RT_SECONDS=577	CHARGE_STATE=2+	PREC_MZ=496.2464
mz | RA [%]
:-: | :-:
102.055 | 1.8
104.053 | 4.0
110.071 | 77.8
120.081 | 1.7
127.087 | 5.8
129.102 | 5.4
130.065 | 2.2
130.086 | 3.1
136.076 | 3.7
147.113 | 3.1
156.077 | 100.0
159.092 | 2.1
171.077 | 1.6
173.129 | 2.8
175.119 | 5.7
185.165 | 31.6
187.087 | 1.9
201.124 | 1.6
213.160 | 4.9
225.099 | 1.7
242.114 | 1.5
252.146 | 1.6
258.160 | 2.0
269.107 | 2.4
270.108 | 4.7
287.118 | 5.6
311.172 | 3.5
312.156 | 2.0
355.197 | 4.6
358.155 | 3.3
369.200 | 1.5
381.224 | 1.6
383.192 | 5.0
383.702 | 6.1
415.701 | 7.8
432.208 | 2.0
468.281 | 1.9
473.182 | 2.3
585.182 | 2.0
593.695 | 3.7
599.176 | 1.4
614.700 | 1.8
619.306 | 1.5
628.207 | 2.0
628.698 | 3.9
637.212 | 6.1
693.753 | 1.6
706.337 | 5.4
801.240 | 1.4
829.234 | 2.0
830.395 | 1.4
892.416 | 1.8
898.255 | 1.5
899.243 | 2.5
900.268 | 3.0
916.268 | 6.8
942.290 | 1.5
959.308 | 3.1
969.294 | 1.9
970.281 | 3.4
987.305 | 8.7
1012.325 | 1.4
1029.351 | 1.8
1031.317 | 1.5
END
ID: VWSDATGQK
Reliability: 75%
Fragment annotation: 129.10 (y1-H2O); 130.09 (y1-NH3); 147.11 (y1); 159.09 (imm(W)); 258.16 (a2); 619.31 (y6); 706.34 (y7); 892.42 (y8)

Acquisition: Proteins were subjected to digestion with trypsin. Precursor fragmentation: HCD.